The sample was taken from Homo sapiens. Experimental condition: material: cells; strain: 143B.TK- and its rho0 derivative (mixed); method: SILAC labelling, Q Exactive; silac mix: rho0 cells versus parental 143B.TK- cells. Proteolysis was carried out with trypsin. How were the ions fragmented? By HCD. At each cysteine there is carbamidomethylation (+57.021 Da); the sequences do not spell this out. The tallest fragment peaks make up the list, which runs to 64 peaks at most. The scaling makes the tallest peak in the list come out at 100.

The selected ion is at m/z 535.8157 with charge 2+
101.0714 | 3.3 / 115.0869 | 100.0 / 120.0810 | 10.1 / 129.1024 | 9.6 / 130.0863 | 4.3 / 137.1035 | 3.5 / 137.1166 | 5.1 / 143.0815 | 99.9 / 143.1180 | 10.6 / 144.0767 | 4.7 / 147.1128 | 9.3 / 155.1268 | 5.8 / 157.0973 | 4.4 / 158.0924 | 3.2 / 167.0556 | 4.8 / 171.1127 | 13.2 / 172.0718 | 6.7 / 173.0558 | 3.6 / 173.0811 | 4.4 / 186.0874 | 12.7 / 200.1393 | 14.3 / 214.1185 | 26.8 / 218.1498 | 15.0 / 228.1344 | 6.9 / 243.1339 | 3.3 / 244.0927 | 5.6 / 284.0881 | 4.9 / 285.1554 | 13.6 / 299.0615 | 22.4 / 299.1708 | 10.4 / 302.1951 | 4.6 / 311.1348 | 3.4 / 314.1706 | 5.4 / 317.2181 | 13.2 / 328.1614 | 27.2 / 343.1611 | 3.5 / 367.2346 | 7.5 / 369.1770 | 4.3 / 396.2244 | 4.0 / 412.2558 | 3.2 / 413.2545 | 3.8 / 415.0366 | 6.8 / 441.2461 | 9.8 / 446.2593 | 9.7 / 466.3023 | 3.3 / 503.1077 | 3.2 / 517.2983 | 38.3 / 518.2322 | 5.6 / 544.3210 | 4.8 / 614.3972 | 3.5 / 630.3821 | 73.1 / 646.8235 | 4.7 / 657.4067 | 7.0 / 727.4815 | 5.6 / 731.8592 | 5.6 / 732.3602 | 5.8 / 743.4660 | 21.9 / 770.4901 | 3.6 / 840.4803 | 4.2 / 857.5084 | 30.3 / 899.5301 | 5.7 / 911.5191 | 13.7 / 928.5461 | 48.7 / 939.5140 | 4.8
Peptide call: [Carbamyl]-VANIIAEVAK
Posterior probability: 99%
Modified residues: carbamylation on the N-terminus
Monoisotopic mass: 1069.6132 Da
Error: +3.4 ppm
Cleavages seen: 9 of 9
Source protein: Rap1 GTPase-GDP dissociation stimulator 1 (RAP1GDS1, P52306)
Neutral mass: 1069.617 Da
Stretches of unproven order: none
Annotation: y1 at 147.1128, y2 at 218.1498, y3 at 317.2181, y4 at 446.2593, y5 at 517.2983, y6 at 630.3821, y7 at 743.4660, y8 at 857.5084, y9 at 928.5461, b1 at 143.0815, b2 at 214.1185, b3 at 328.1614, b4 at 441.2461, y1-H2O at 129.1024, y1-NH3 at 130.0863, y2-H2O at 200.1393, y8-NH3 at 840.4803, y9-NH3 at 911.5191, b3-NH3 at 311.1348, a1 at 115.0869, VA-CO internal at 143.1180, AN-CO internal at 158.0924, VA internal at 171.1127, AN internal at 186.0874, NI internal at 228.1344, ANI internal at 299.1708, IAE internal at 314.1706, ANII internal at 412.2558